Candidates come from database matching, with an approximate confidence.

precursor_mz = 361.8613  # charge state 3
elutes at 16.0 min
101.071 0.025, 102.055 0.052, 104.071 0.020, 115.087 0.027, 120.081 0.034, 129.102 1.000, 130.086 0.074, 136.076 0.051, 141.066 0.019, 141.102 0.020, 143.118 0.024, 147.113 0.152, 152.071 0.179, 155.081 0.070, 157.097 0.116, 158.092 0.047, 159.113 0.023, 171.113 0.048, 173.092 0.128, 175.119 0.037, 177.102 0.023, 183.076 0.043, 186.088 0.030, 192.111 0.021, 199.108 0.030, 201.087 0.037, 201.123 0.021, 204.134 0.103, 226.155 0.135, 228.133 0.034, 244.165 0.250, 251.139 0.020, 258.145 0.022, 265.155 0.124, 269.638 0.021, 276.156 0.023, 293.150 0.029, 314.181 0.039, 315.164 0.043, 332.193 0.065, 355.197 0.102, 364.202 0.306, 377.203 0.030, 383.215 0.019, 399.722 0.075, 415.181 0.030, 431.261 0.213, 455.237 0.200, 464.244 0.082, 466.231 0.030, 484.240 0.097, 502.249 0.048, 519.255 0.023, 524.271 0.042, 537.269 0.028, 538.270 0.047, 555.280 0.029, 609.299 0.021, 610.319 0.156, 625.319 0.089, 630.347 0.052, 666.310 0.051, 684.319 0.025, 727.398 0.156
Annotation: [(102.055, "E immonium"), (129.102, "a_2"), (130.086, "y_1-17"), (147.113, "y_1"), (157.097, "b_2"), (173.092, "internal-EA-28"), (183.076, "internal-EA-18"), (201.087, "internal-EA"), (226.155, "y_2-18"), (244.165, "y_2"), (258.145, "a_3"), (355.197, "y_3-18"), (364.202, "y_6^2"), (399.722, "y_7^2"), (455.237, "y_8-18^2"), (464.244, "y_8^2"), (484.240, "y_4-18"), (502.249, "y_4"), (630.347, "y_5"), (727.398, "y_6")]
Possible sequences: {"GVEAPKEEPK": "99%"}
Precursor mass error: +1.2 ppm | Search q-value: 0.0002 | Protein match: Uncharacterized protein (AXG93_1774s1050, A0A176W489) | Organism: Marchantia polymorpha | Order taken from the database: G1-V2

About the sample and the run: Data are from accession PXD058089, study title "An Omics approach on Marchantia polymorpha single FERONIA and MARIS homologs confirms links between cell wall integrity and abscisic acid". The sample material stems from Marchantia polymorpha. Recorded for this sample: run type: fraction series; material: thallus with rhizoids; pooled conditions: Tak-1, Tak-2, Mpfer-1, Mpmri-1; extract: strong cation exchange fractionation; fraction: SCX fraction 6. Protease: trypsin. These are HCD spectra acquired on Q Exactive Plus.